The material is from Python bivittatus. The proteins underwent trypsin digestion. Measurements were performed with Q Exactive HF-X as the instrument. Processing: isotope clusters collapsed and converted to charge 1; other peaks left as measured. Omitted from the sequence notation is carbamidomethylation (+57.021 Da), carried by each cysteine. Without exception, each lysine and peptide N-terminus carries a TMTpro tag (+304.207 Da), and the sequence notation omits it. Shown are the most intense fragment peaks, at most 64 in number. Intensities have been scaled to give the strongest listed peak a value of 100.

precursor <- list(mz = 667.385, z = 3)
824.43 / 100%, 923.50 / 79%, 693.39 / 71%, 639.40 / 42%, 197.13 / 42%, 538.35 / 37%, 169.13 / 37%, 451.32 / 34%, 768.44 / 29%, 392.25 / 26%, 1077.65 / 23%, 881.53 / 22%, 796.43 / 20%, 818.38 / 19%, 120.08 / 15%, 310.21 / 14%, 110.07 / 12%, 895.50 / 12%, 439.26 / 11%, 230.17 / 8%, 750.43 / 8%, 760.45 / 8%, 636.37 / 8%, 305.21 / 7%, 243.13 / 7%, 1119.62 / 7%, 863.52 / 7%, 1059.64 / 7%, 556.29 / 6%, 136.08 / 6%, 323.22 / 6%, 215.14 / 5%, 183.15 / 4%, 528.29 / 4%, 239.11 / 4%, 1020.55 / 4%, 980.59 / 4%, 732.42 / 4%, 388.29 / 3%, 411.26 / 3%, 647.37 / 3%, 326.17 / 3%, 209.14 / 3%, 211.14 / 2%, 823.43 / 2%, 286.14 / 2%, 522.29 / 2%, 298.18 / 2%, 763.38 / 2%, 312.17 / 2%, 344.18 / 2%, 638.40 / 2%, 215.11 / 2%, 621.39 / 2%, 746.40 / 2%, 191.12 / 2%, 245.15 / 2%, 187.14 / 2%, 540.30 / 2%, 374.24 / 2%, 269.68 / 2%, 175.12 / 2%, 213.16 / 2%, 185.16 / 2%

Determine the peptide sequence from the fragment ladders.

The neutral mass calculated from the precursor m/z 667.385 and charge 3+ is 1999.133 Da.

Beginning at water plus a proton (19.018), read the y ions from the C-terminus:
y1 451.32: +432.30 = K(+304.21)
y2 538.35: +87.03 = S
y3 639.40: +101.05 = T
y4 768.44: +129.04 = E
y5 881.53: +113.09 = L/I
y6 980.59: +99.06 = V
y7 1077.65: +97.06 = P
From the end of the y ladder to the whole peptide (MH+): 922.49 = a gap that this step does not resolve

b series, reading in from the N-terminus, initial value a proton (1.007):
b1 392.25: +391.24 = S with the terminal +304.21
b3 636.37: +244.12 = a gap that may be F + P, or L/I + M (this step gives no order)
b4 693.39: +57.02 = G
b5 824.43: +131.04 = M
b6 923.50: +99.07 = V
b7 1020.55: +97.05 = P
b8 1119.62: +99.07 = V

So far the sequence reads S(244.12 Da)GMVPVLETSK, with masses in place of the unread parts. Leu and Ile weigh the same, so both are written L.

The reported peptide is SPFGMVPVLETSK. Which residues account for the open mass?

244.12: PF, 244.121 by calculation
Calculated mass 1999.131 Da; observed 1999.133 Da.

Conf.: almost certain
Annotated peaks:
| m/z | ion |
|---|---|
| 120.08 | immonium F |
| 169.13 | internal VP-CO |
| 185.16 | internal VL-CO |
| 197.13 | internal VP |
| 213.16 | internal VL |
| 215.14 | internal LE-CO |
| 243.13 | internal LE |
| 269.68 | y2++ |
| 305.21 | intact tag |
| 310.21 | internal PVL |
| 326.17 | internal LET-H2O |
| 344.18 | internal LET |
| 392.25 | b1+ |
| 439.26 | internal PVLE |
| 451.32 | y1+ |
| 538.35 | y2+ |
| 540.30 | internal PVLET |
| 621.39 | y3-H2O+ |
| 636.37 | b3+ |
| 639.40 | y3+ |
| 693.39 | b4+ |
| 750.43 | y4-H2O+ |
| 768.44 | y4+ |
| 796.43 | y12-NH3++ |
| 824.43 | b5+ |
| 863.52 | y5-H2O+ |
| 881.53 | y5+ |
| 895.50 | a6+ |
| 923.50 | b6+ |
| 980.59 | y6+ |
| 1020.55 | b7+ |
| 1059.64 | y7-H2O+ |
| 1077.65 | y7+ |
| 1119.62 | b8+ |